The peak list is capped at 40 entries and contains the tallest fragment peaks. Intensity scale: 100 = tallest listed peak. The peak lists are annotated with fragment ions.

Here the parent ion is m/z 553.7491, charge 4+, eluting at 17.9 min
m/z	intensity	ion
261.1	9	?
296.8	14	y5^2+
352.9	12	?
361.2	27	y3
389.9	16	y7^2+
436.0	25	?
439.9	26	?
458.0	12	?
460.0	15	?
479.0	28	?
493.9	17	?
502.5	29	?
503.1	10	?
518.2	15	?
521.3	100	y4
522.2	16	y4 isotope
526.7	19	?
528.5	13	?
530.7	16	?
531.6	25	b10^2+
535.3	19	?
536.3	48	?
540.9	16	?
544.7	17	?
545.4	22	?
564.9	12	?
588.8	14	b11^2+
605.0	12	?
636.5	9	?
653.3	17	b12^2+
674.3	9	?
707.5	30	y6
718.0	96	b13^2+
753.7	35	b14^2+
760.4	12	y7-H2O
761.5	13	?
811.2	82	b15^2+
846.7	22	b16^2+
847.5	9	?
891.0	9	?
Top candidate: SKGESDVKTEDEEADAC[Carbamidomethyl]SVR
ID confidence: 90%
Other candidates: -
PTMs: carbamidomethylation on C17
Precursor mass error: +3.4 ppm
Share of listed intensity explained: 53%
Backbone bonds with an ion: 8 of 19
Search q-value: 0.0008
Protein match: DNA sliding clamp PCNA (Tb09.160.3710, Q38F34)
Location: 194-213

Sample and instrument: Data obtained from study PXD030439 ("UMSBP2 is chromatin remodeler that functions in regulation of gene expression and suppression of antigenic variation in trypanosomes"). The specimen is from Trypanosoma brucei. Cell lysate passed over TbUMSBP2 affinity column; high-salt eluates separated by SDS-PAGE, bands excised and trypsin-digested; peptides analysed by LC-MS/MS on LTQ Orbitrap. Conditions of this sample: material: cell lysate; treatment: affinity pull-down with TbUMSBP2 bait; extract: high-salt eluate, SDS-PAGE gel band, tryptic digest. The protein sample was treated with trypsin for digestion. MS instrument: LTQ Orbitrap | fragmentation: CID. Low-resolution MS/MS; allow 0.5 m/z on fragment masses.